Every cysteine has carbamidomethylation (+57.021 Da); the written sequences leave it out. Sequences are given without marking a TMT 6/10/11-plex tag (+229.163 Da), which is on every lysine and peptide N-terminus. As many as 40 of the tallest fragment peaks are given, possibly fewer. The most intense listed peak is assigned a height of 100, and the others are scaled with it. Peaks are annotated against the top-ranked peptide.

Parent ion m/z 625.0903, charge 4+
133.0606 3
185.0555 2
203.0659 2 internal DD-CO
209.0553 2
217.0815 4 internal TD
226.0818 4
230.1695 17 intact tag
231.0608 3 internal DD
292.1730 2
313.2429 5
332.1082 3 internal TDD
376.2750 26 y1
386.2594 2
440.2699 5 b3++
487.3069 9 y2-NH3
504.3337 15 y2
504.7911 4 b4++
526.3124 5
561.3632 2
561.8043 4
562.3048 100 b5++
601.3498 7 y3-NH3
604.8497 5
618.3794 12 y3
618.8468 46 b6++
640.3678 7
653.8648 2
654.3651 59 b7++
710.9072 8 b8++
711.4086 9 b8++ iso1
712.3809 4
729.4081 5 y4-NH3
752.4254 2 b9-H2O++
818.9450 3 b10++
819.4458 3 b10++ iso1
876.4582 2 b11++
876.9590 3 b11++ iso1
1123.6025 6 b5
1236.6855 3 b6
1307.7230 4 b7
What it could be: {"KYEEDLALTDDQNQK": "confident, 99%"}
PTMs: only the fixed ones; Calculated monoisotopic mass: 2496.3316 Da; Precursor mass error: +0.2 ppm; Explained intensity: 88%; Measured neutral mass: 2496.332 Da; Stretches of unproven order: K1-E3, T9-D10

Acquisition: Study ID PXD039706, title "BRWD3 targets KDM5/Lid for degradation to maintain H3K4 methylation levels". The origin of the sample is Drosophila melanogaster. Sample details: material: embryos; time: 18-24 h after egg laying; extract: anti-HA immunoprecipitation; mixed conditions: BRWD3-HA IP and Oregon-R control IP, 3 replicates each. The digest was prepared with trypsin. Instrument: Orbitrap Fusion (fragmentation by HCD).